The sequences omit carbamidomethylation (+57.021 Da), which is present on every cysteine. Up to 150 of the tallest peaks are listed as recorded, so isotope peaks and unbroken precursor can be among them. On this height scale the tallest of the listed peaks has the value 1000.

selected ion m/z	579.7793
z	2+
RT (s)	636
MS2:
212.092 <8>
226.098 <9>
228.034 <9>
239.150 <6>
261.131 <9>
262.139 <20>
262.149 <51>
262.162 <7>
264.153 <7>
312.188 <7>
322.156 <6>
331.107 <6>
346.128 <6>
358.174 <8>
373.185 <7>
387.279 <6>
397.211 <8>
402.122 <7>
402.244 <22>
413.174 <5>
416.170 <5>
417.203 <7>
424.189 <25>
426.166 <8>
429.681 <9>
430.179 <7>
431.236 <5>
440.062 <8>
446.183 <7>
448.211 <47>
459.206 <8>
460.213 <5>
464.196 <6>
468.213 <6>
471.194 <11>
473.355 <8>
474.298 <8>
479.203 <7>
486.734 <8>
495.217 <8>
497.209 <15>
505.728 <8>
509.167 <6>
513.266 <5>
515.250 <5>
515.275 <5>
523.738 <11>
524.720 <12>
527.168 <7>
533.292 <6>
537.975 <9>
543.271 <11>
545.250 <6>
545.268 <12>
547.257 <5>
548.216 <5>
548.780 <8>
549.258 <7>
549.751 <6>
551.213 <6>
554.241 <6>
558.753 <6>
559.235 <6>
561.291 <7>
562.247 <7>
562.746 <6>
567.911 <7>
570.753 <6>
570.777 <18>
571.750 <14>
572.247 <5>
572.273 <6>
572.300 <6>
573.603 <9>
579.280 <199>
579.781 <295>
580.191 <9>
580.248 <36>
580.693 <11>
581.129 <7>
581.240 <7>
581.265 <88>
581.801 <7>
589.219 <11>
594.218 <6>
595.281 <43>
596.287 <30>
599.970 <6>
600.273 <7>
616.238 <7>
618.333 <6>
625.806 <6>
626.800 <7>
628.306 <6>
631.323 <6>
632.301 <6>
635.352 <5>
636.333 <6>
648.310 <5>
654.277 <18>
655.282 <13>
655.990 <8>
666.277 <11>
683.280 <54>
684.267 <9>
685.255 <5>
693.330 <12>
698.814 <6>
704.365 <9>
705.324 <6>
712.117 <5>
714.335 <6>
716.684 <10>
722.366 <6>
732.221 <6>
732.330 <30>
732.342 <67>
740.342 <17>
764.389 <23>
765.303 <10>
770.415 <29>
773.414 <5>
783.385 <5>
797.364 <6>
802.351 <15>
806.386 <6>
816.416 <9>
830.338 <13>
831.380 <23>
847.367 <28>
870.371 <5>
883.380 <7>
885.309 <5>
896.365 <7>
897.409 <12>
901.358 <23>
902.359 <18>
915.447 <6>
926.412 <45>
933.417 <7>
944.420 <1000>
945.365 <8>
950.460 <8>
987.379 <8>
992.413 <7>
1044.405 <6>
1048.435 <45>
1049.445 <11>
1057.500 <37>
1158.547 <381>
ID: TIPDHFADSR - near certain
PTMs: none | Molecular formula: C50H75N15O17 | Bond coverage: 7 of 9 | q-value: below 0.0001 | Taxon: Akkermansia muciniphila | Neutral mass: 1157.544 Da | Order not fixed by the main ion series: A7-D8, S9-R10
Fragment ions: y2 (262.149) | y4 (448.211) | y5 (595.281) | y6 (732.342) | y7 (847.367) | y7^2+ (424.189) | y8 (944.420) | y9 (1057.500) | b3 (312.188) | b8 (897.409) | y6-H2O (714.335) | y7-NH3 (830.338) | y8-H2O (926.412) | y8-NH3^2+ (464.196) | b6-H2O (693.330) | precursor-H2O^2+ (570.777) | precursor^2+ (579.781) | precursor (1158.547) | int DHFA (471.194) | int PDHF (497.209) | int PDHFAD (683.280) | y5 iso1 (596.287)

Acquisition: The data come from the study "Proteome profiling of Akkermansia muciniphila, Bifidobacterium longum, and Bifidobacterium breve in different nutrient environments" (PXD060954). The sample derives from Akkermansia muciniphila ATCC BAA-835. The digesting enzyme was trypsin. Acquisition was done on timsTOF Pro.